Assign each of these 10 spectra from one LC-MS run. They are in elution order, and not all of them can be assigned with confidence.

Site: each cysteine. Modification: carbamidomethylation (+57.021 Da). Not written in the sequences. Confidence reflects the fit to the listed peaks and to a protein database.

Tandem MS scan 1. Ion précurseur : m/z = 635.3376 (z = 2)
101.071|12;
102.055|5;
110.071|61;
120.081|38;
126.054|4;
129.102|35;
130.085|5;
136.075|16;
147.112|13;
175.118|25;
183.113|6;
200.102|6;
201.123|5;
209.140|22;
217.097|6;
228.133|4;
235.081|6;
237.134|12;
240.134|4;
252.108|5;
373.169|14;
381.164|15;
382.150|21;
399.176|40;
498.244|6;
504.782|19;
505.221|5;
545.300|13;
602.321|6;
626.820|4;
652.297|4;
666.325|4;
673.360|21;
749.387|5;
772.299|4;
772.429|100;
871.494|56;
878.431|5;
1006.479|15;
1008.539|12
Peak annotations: 101.071 -> Imm-Q, 102.055 -> Imm-E, 110.071 -> Imm-H, 120.081 -> Imm-F, 175.118 -> y1, 209.140 -> int HV-CO, 228.133 -> int VQ, 237.134 -> int HV, 252.108 -> int NH, 381.164 -> b3-H2O, 382.150 -> b3-NH3, 399.176 -> b3, 498.244 -> b4, 504.782 -> y8++, 545.300 -> y4, 626.820 -> parent-NH3++, 673.360 -> y5, 772.429 -> y6, 871.494 -> y7
Interpretation: FNHVVQIQER
Confidence: firm
Modifications: none | Source protein: ubiquitinyl hydrolase 1 (MEDL_16829, A0A8S3R4V8) | Precursor neutral mass: 1268.661 Da

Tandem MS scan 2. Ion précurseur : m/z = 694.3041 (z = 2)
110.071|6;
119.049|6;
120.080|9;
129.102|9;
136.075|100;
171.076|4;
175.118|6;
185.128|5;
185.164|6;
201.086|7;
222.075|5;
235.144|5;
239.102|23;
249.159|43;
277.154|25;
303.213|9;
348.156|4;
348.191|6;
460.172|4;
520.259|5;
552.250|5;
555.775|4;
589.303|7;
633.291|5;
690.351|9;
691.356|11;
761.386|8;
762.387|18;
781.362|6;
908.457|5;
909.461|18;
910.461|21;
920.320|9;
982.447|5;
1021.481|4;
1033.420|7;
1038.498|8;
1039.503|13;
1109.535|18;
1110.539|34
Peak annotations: 136.075 -> Imm-Y, 239.102 -> y2, 460.172 -> b8-H2O++, 691.356 -> y6-NH3, 920.320 -> b8-NH3, 1021.481 -> y9-CH4SO, 1033.420 -> b9-NH3
Interpretation: QSSDM(ox)DKELVYG
Confidence: tentative
Precursor neutral mass: 1386.594 Da
Probable second peptide in the scan: YLAEFATGNDRK, 2+, precursor 692.84. Ions: 277.154 -> b2, 303.213 -> y2, 348.191 -> b3, 589.303 -> y5, 690.351 -> y6, 761.386 -> y7, 908.457 -> y8

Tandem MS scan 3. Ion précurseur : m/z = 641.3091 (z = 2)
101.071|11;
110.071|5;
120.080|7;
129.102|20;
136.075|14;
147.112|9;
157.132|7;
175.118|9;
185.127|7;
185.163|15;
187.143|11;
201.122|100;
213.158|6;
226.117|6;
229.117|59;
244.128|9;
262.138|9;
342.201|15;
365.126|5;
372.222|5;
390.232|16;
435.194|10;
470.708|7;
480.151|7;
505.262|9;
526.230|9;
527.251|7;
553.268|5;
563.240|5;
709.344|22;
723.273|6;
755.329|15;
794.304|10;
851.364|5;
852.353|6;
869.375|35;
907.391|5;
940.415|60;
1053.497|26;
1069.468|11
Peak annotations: 120.080 -> Imm-F, 129.102 -> y1-H2O, 147.112 -> y1, 157.132 -> int IA-CO, 185.127 -> int IA, 201.122 -> a2, 229.117 -> b2, 244.128 -> y2-H2O, 262.138 -> y2, 342.201 -> b3, 365.126 -> int CGF, 372.222 -> y3-H2O, 390.232 -> y3, 435.194 -> y7++, 470.708 -> y8++, 480.151 -> int CGFD, 505.262 -> y4, 527.251 -> y9++, 709.344 -> y6, 851.364 -> y7-H2O, 852.353 -> y7-NH3, 869.375 -> y7, 940.415 -> y8, 1053.497 -> y9
Interpretation: DIIACGFDKDK
Confidence: firm
Modifications: only the fixed ones | Precursor neutral mass: 1280.604 Da

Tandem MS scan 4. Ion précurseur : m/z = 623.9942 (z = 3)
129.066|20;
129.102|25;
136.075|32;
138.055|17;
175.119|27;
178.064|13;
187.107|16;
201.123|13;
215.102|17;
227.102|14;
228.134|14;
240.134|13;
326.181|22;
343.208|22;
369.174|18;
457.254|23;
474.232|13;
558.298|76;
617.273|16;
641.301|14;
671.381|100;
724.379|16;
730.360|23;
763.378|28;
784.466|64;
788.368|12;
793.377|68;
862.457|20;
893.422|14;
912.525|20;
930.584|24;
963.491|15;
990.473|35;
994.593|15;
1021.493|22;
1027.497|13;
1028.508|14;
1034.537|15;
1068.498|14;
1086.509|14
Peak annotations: 175.119 -> y1, 227.102 -> int EP, 240.134 -> b2-H2O, 326.181 -> y3-NH3, 343.208 -> y3, 369.174 -> b3-H2O, 457.254 -> y4, 474.232 -> int PTFQ, 558.298 -> y5, 671.381 -> y6, 784.466 -> y7, 793.377 -> b7-H2O, 862.457 -> y15-NH3++, 912.525 -> y8, 1068.498 -> b9-H2O, 1086.509 -> b9
Interpretation: EKEPEPTFQILTNPAR
Confidence: good
Modifications: none | Source protein: PSMD1 (MEDL_53867, A0A8S3U7V1) | Precursor neutral mass: 1868.961 Da

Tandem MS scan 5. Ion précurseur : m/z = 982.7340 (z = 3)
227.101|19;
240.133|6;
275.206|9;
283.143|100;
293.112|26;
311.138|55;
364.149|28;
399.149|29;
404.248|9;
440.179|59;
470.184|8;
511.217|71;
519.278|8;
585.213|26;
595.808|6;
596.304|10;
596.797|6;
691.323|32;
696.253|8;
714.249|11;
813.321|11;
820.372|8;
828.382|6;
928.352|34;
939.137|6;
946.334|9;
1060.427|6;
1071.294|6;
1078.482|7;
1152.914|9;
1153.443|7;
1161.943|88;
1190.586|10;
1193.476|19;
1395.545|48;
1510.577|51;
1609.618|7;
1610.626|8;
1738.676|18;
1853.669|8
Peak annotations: 227.101 -> int PE, 275.206 -> y2, 283.143 -> a2, 293.112 -> int YE, 311.138 -> b2, 364.149 -> int YEA, 399.149 -> int PEGD, 404.248 -> y3, 440.179 -> b3, 470.184 -> int PEGDA, 511.217 -> b4, 519.278 -> y4, 585.213 -> int PEGDAD, 691.323 -> y6, 820.372 -> y7, 1060.427 -> y9-H2O, 1153.443 -> y21-NH3++, 1161.943 -> y21++, 1193.476 -> y10, 1395.545 -> y12, 1510.577 -> y13, 1609.618 -> y14, 1610.626 -> y14 isotope, 1738.676 -> y15, 1853.669 -> y16
Interpretation: FYEAIPEGDADEVDSDDEEEGDDEKK
Confidence: firm
Modifications: none | Source protein: Actin-modulator (MEDL_13851, A0A8S3QXW2) | Precursor neutral mass: 2945.180 Da

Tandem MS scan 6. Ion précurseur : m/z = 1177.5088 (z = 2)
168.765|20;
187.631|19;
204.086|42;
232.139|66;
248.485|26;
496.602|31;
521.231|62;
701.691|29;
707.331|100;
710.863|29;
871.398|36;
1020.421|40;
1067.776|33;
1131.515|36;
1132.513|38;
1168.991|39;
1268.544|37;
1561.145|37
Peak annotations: 232.139 -> y2, 521.231 -> y5, 707.331 -> y7, 1020.421 -> y18++, 1131.515 -> y10, 1132.513 -> y10 isotope, 1168.991 -> parent-NH3++, 1268.544 -> y11
Interpretation: WQADDLENNHNFYSVSSDGR
Confidence: good
Modifications: none | Source protein: DNAI1 (MEDL_55957, A0A8S3UJ48) | Precursor neutral mass: 2353.003 Da

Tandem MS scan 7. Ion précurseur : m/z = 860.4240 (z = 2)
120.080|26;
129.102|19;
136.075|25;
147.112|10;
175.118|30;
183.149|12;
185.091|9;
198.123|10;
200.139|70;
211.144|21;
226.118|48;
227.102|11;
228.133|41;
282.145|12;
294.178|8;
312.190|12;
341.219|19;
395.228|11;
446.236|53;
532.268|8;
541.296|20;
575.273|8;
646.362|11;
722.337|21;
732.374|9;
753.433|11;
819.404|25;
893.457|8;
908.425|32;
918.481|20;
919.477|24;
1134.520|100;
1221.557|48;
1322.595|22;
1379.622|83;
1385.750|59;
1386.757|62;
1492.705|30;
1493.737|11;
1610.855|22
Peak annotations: 120.080 -> Imm-F, 175.118 -> y1, 185.091 -> int SP, 200.139 -> a2, 227.102 -> int PE, 228.133 -> b2, 341.219 -> b3, 446.236 -> y4, 575.273 -> y5, 722.337 -> y6, 908.425 -> y7, 1134.520 -> y9, 1221.557 -> y10, 1322.595 -> y11, 1379.622 -> y12, 1492.705 -> y13
Interpretation: NLLGTSPEWFEPSSR
Confidence: firm
Modifications: none | Source protein: NBAS (MEDL_23162, A0A8S3RI18) | Precursor neutral mass: 1718.833 Da

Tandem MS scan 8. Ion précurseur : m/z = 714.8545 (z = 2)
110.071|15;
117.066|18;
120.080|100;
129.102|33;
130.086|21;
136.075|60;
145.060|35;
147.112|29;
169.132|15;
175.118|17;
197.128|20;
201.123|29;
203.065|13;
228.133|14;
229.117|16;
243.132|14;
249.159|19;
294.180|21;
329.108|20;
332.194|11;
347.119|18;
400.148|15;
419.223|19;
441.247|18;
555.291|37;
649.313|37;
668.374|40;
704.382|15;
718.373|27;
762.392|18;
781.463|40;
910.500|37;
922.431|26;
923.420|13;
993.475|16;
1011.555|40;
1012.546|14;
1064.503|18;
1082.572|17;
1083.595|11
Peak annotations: 117.066 -> a2, 120.080 -> Imm-F, 129.102 -> y1-H2O, 130.086 -> y1-NH3, 145.060 -> b2, 147.112 -> y1, 203.065 -> int SD, 228.133 -> int LN, 243.132 -> int EI, 294.180 -> y2, 329.108 -> b4-H2O, 347.119 -> b4, 400.148 -> b5-H2O, 441.247 -> y3, 555.291 -> y4, 668.374 -> y5, 781.463 -> y6, 910.500 -> y7, 1011.555 -> y8
Interpretation: SGSDATEILNFFK
Confidence: firm
Modifications: none | Source protein: Methyltransferase FkbM domain-containing protein (MEDL_46342, A0A8S3TIX9) | Precursor neutral mass: 1427.694 Da

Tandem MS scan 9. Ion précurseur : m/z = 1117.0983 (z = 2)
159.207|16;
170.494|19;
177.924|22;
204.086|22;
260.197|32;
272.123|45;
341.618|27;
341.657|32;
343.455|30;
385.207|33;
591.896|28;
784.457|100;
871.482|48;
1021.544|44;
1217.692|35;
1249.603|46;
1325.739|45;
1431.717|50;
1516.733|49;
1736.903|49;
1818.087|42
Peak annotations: 260.197 -> y2, 272.123 -> b3, 385.207 -> b4, 784.457 -> y7, 871.482 -> y8, 1021.544 -> b9, 1325.739 -> y12
Interpretation: DGVLICHLLNNLSPNVVDLK
Confidence: good
Modifications: only the fixed ones | Precursor neutral mass: 2232.182 Da

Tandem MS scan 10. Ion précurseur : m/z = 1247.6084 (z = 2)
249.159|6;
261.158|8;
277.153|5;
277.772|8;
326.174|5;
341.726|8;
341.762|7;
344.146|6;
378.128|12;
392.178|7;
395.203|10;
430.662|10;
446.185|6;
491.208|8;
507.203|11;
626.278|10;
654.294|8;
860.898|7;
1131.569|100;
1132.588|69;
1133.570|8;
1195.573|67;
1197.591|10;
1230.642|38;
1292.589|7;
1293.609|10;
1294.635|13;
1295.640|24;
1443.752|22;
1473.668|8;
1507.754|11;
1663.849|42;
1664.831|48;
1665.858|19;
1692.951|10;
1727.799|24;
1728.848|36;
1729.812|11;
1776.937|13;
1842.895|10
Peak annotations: 249.159 -> a2, 277.153 -> b2, 392.178 -> b3, 395.203 -> y3, 507.203 -> b4, 1131.569 -> y10-CH4SO, 1195.573 -> y10, 1230.642 -> y11-CH4SO, 1294.635 -> y11, 1443.752 -> y13-CH4SO, 1507.754 -> y13, 1842.895 -> b16
Interpretation: YLDDFIGYNVVPVLSM(ox)QEGYR
Confidence: good
Modifications: oxidation on M16 | Precursor neutral mass: 2493.202 Da

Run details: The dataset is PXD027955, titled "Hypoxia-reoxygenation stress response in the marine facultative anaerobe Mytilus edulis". This sample is of Mytilus edulis origin. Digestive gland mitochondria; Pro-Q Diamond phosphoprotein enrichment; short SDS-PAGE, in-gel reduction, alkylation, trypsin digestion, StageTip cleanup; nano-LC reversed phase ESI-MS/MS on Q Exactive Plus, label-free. Recorded for this sample: material: digestive gland mitochondria; extract: phosphoprotein enrichment; treatment: normoxic control. Cleavage enzyme: trypsin.